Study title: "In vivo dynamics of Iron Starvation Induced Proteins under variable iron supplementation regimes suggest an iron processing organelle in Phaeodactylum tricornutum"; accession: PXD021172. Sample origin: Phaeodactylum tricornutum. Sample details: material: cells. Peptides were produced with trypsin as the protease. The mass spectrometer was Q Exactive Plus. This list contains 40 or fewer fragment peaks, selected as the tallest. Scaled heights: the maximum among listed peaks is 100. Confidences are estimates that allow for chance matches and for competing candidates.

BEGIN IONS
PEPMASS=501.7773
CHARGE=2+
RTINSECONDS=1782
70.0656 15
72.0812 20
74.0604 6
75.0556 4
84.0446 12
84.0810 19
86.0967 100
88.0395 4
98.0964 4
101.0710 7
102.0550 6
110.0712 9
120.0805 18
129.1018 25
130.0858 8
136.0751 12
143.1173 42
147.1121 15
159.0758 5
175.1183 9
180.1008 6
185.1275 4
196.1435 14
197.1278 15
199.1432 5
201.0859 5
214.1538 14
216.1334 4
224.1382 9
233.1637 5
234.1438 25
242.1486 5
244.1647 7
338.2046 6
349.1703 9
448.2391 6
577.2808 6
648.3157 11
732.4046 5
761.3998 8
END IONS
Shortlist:
#1 QLLAEVDSK: 0.99
PTMs: none | Molecular formula: C43H75N11O16 | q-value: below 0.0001 | Protein's organism: Phaeodactylum tricornutum | Stretches of unproven order: Q1-L2
Peak labels: 147.1121 = y1, 234.1438 = y2, 349.1703 = y3, 448.2391 = y4, 577.2808 = y5, 648.3157 = y6, 761.3998 = y7, 242.1486 = b2, 129.1018 = y1-18, 130.0858 = y1-17, 216.1334 = y2-18, 224.1382 = b2-18, 338.2046 = b3-17, 101.0710 = a1, 214.1538 = a2, 185.1275 = internal LA, 201.0859 = internal AE, 72.0812 = Imm-V, 84.0446 = Imm-E-18, 84.0810 = Imm-K-17, 86.0967 = Imm-L/I, 88.0395 = Imm-D, 102.0550 = Imm-E